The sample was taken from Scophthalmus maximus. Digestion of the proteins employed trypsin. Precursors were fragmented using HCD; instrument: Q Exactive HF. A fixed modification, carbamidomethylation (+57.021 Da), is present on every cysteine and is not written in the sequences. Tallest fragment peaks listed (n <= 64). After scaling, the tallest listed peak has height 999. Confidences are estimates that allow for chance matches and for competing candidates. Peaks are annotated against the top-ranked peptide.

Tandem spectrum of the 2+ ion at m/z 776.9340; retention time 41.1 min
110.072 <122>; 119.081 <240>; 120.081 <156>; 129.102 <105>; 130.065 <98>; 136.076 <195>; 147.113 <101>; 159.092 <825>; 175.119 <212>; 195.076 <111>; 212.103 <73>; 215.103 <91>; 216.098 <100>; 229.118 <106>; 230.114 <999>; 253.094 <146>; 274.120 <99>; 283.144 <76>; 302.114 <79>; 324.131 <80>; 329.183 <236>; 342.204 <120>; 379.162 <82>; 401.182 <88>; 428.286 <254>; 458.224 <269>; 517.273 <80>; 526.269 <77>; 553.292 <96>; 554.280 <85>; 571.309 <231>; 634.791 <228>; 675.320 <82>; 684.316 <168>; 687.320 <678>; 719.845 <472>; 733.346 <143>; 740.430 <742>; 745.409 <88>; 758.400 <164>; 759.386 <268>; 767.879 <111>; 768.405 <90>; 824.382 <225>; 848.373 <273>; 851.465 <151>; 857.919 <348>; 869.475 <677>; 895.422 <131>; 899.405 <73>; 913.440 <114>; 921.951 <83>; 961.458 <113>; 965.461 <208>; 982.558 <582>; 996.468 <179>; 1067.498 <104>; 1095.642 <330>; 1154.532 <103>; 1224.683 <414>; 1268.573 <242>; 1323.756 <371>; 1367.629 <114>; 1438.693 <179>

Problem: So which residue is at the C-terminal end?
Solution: Lysine, K.

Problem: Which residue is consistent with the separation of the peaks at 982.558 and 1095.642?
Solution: Between the peaks lies a gap of 113.084, matching leucine or isoleucine (L/I), for which the residue mass is 113.084.

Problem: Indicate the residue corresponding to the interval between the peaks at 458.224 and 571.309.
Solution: The residue mass of leucine or isoleucine (L/I) is 113.084, which matches the gap of 113.085.

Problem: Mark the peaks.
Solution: 129.102 = y1-H2O | 147.113 = y1 | 212.103 = b2-H2O | 216.098 = internal TN | 229.118 = internal VE | 230.114 = b2 | 329.183 = b3 | 342.204 = internal VEL | 428.286 = y4 | 458.224 = b4 | 554.280 = b5-NH3 | 571.309 = b5 | 740.430 = y7 | 851.465 = y8-H2O | 869.475 = y8 | 982.558 = y9 | 1095.642 = y10 | 1224.683 = y11 | 1323.756 = y12

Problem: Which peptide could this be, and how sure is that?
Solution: TQVELIEPTNPALK
Match probability: 99%
Likely also present: VDWSQYIAVNSATAHPHYDR [z=3] - 175.119 = y1 | 215.103 = b2 | 401.182 = b3 | 687.320 = y5 | 824.382 = y6 | 895.422 = y7 | 996.468 = y8 | 1067.498 = y9 | 1154.532 = y10 | 1268.573 = y11